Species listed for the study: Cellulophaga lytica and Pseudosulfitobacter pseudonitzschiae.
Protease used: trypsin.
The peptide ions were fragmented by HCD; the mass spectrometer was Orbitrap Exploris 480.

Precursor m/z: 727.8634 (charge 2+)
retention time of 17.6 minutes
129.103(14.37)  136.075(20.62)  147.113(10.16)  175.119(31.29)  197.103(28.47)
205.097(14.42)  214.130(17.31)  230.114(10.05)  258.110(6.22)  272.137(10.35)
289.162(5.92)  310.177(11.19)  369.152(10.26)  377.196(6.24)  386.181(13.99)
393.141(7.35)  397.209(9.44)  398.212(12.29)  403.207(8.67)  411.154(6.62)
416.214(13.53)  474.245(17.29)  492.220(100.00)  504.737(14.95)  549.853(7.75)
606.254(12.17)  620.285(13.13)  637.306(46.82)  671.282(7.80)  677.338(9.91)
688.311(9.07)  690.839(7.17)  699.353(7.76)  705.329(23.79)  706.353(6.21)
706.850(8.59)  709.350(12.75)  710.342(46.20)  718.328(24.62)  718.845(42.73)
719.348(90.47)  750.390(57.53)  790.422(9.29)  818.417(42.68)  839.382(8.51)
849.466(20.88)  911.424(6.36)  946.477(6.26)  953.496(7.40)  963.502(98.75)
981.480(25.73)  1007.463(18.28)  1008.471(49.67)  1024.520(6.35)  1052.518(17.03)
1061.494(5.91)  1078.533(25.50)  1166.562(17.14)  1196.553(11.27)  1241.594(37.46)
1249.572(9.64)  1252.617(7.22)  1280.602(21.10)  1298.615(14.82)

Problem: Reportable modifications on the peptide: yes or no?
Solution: Nope.

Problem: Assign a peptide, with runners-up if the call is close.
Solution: GRYDNVIYANNR
P(correct): 0.99

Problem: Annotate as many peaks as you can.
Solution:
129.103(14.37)[?]  136.075(20.62)[imm. Y]  147.113(10.16)[?]  175.119(31.29)[y1]  197.103(28.47)[b2-NH3]
205.097(14.42)[?]  214.130(17.31)[b2]  230.114(10.05)[?]  258.110(6.22)[?]  272.137(10.35)[y2-NH3]
289.162(5.92)[y2]  310.177(11.19)[?]  369.152(10.26)[?]  377.196(6.24)[b3]  386.181(13.99)[y3-NH3]
393.141(7.35)[internal-YDN]  397.209(9.44)[?]  398.212(12.29)[?]  403.207(8.67)[y3]  411.154(6.62)[?]
416.214(13.53)[?]  474.245(17.29)[y4]  492.220(100.00)[b4]  504.737(14.95)[?]  549.853(7.75)[?]
606.254(12.17)[?]  620.285(13.13)[y5-NH3]  637.306(46.82)[y5]  671.282(7.80)[?]  677.338(9.91)[a6]
688.311(9.07)[b6-NH3]  690.839(7.17)[y11-NH3++]  699.353(7.76)[y11++]  705.329(23.79)[b6]  706.353(6.21)[?]
706.850(8.59)[?]  709.350(12.75)[?]  710.342(46.20)[?]  718.328(24.62)[?]  718.845(42.73)[?]
719.348(90.47)[p-NH3++]  750.390(57.53)[y6]  790.422(9.29)[a7]  818.417(42.68)[b7]  839.382(8.51)[?]
849.466(20.88)[y7]  911.424(6.36)[?]  946.477(6.26)[y8-NH3]  953.496(7.40)[?]  963.502(98.75)[y8]
981.480(25.73)[b8]  1007.463(18.28)[?]  1008.471(49.67)[?]  1024.520(6.35)[a9]  1052.518(17.03)[b9]
1061.494(5.91)[y9-NH3]  1078.533(25.50)[y9]  1166.562(17.14)[b10]  1196.553(11.27)[?]  1241.594(37.46)[y10]
1249.572(9.64)[?]  1252.617(7.22)[a11]  1280.602(21.10)[b11]  1298.615(14.82)[?]

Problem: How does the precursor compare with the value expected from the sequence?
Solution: The error is +4.1 ppm relative to the theoretical m/z of 727.8604.

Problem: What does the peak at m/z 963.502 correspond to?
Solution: The peak at m/z 963.502 is assigned to y8, which represents the last 8 residues (NVIYANNR), charge 1+.

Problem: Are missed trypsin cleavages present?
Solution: 1 skipped, after R2.

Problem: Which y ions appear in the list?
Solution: y1, y2, y3, y4, y5, y6, y7, y8, y9, y10 and y11.